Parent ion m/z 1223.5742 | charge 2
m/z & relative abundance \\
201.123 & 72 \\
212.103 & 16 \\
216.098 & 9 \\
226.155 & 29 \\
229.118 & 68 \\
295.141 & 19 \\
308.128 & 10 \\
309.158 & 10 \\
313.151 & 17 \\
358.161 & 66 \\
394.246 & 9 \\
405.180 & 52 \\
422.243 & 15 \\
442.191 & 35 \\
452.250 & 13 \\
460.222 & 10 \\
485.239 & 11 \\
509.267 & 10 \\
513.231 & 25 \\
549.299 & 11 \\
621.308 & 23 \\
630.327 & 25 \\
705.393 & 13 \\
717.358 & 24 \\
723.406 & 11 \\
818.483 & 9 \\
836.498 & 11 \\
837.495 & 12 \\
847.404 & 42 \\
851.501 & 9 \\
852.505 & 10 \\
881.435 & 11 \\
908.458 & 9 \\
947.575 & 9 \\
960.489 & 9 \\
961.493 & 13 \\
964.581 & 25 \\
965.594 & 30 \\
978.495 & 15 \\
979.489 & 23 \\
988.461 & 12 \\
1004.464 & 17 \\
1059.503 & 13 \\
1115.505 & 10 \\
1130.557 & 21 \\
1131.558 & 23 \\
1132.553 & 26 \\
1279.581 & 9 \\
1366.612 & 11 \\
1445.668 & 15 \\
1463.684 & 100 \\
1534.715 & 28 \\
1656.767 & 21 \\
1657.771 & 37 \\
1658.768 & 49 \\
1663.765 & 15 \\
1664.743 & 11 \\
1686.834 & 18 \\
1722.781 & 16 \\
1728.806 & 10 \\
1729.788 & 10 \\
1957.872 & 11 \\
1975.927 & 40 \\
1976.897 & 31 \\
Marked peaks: no ion series assigned
Candidate peptides: unknown
Measured neutral mass: 2445.134 Da

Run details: Organism: Homo sapiens. Conditions of this sample: material: cells (anti-HA immunoprecipitate); genotype: HA-iRhom2 wild type; treatment: KRAS G12V expression; medium: DMEM high glucose with 10% FBS; extract: anti-HA pull-down, on-bead tryptic digest. Digested with trypsin. Acquired on Q Exactive with HCD.